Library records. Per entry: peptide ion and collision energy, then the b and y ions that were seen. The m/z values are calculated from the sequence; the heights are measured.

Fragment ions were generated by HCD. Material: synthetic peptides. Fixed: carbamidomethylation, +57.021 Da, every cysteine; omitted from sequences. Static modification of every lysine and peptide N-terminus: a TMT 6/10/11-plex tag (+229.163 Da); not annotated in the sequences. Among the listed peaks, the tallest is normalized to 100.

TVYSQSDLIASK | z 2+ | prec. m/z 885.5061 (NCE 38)
- (331.218 100) (b1)
- (376.276 44) (y1)
- (430.286 87) (b2)
- (463.308 75) (y2)
- (534.345 90) (y3)
- (593.350 56) (b3)
- (647.429 30) (y4)
- (680.382 24) (b4)
- (760.513 49) (y5)
- (808.440 23) (b5)
- (875.540 10) (y6)
- (895.472 11) (b6)
- (962.572 22) (y7)
- (1010.499 96) (b7)
- (1090.631 10) (y8)
- (1123.583 38) (b8)
- (1177.663 22) (y9)
- (1236.667 21) (b9)
- (1307.704 11) (b10)
- (1340.726 16) (y10)
- (1394.736 2) (b11)
- (1439.794 6) (y11)

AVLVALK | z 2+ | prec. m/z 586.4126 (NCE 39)
- (301.207 91) (b1)
- (376.276 73) (y1)
- (400.276 100) (b2)
- (489.360 43) (y2)
- (513.360 99) (b3)
- (560.397 84) (y3)
- (612.428 72) (b4)
- (659.465 60) (y4)
- (683.465 52) (b5)
- (772.549 53) (y5)
- (796.549 22) (b6)
- (871.618 28) (y6)

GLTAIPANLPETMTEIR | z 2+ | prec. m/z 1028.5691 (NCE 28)
- (175.119 7) (y1)
- (287.192 3) (b1)
- (288.203 11) (y2)
- (400.276 14) (b2)
- (501.323 10) (b3)
- (572.361 37) (b4)
- (685.445 100) (b5)
- (750.381 8) (y6)
- (853.534 2) (b7)
- (967.577 6) (b8)
- (976.477 15) (y8)
- (1080.661 13) (b9)
- (1089.561 3) (y9)
- (1203.604 3) (y10)
- (1274.641 2) (y11)
- (1371.694 89) (y12)
- (1484.778 6) (y13)
- (1555.815 6) (y14)
- (1656.863 5) (y15)

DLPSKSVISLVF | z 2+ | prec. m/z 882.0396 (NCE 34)
- (166.086 2) (y1)
- (265.155 4) (y2)
- (345.197 27) (b1)
- (458.281 16) (b2)
- (543.832 19) (b6(2+))
- (593.366 44) (b7(2+))
- (649.908 52) (b8(2+))
- (693.424 100) (b9(2+))
- (749.966 46) (b10(2+))
- (799.500 37) (b11(2+))
- (1185.724 2) (b7)
- (1298.808 2) (b8)
- (1305.798 5) (y10)
- (1418.882 2) (y11)

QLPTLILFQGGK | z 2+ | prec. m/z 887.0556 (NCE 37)
- (358.229 100) (b1)
- (376.276 14) (y1)
- (433.297 9) (y2)
- (471.313 61) (b2)
- (490.319 28) (y3)
- (568.366 2) (b3)
- (618.377 19) (y4)
- (669.413 12) (b4)
- (765.446 29) (y5)
- (782.497 20) (b5)
- (878.530 35) (y6)
- (895.581 18) (b6)
- (991.614 14) (y7)
- (1008.665 12) (b7)
- (1104.698 5) (y8)
- (1155.734 4) (b8)
- (1205.745 3) (y9)
- (1283.792 2) (b9)
- (1302.798 35) (y10)
- (1397.835 1) (b11)
- (1415.882 8) (y11)

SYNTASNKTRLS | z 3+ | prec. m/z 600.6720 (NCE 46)
- (106.050 2) (y1)
- (219.134 4) (y2)
- (317.202 52) (b1)
- (375.235 12) (y3)
- (476.283 13) (y4)
- (480.266 67) (b2)
- (553.330 5) (y8(2+))
- (594.308 100) (b3)
- (603.854 4) (y9(2+))
- (660.875 9) (y10(2+))
- (662.867 9) (b8(2+))
- (695.356 47) (b4)
- (713.391 14) (b9(2+))
- (742.407 8) (y11(2+))
- (766.393 25) (b5)
- (791.441 6) (b10(2+))
- (853.425 15) (b6)
- (947.584 8) (y6)
- (967.468 13) (b7)
- (1034.616 16) (y7)
- (1105.653 11) (y8)
- (1206.700 8) (y9)
- (1320.743 10) (y10)

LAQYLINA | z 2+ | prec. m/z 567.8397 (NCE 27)
- (204.098 47) (y2)
- (317.182 10) (y3)
- (343.254 2) (b1)
- (414.291 3) (b2)
- (542.350 26) (b3)
- (705.413 89) (b4)
- (818.497 100) (b5)
- (931.581 51) (b6)

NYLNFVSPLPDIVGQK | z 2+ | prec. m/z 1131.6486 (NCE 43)
- (344.213 100) (b1)
- (376.276 43) (y1)
- (504.334 12) (y2)
- (507.276 78) (b2)
- (561.356 62) (y3)
- (620.361 47) (b3)
- (660.424 22) (y4)
- (734.403 92) (b4)
- (773.508 19) (y5)
- (881.472 38) (b5)
- (980.540 21) (b6)
- (985.588 26) (y7)
- (1067.572 11) (b7)
- (1195.725 10) (y9)
- (1282.757 6) (y10)

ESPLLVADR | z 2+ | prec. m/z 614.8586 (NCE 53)
- (175.119 100) (y1)
- (290.146 6) (y2)
- (359.213 47) (b1)
- (361.183 7) (y3)
- (446.245 64) (b2)
- (460.251 6) (y4)
- (543.298 10) (b3)
- (573.336 3) (y5)
- (656.382 34) (b4)
- (686.420 1) (y6)
- (769.466 5) (b5)
- (783.472 2) (y7)
- (870.504 2) (y8)

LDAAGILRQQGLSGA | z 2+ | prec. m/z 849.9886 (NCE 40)
- (147.076 4) (y2)
- (234.108 8) (y3)
- (343.254 34) (b1)
- (458.281 100) (b2)
- (520.327 13) (b8(2+))
- (529.318 32) (b3)
- (532.273 4) (y6)
- (584.356 4) (b9(2+))
- (600.355 22) (b4)
- (648.385 4) (b10(2+))
- (657.377 61) (b5)
- (676.896 10) (b11(2+))
- (733.438 6) (b12(2+))
- (770.461 59) (b6)
- (776.954 4) (b13(2+))
- (816.432 7) (y8)
- (883.545 25) (b7)
- (929.516 8) (y9)
- (1039.646 4) (b8)
- (1042.600 3) (y10)
- (1099.622 16) (y11)
- (1170.659 24) (y12)
- (1241.696 61) (y13)
- (1356.723 19) (y14)

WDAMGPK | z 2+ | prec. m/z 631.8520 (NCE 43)
- (376.276 47) (y1)
- (416.250 25) (b1)
- (473.328 51) (y2)
- (530.350 55) (y3)
- (531.276 100) (b2)
- (602.314 46) (b3)
- (661.390 16) (y4)
- (732.428 24) (y5)
- (733.354 15) (b4)
- (790.376 12) (b5)
- (847.455 10) (y6)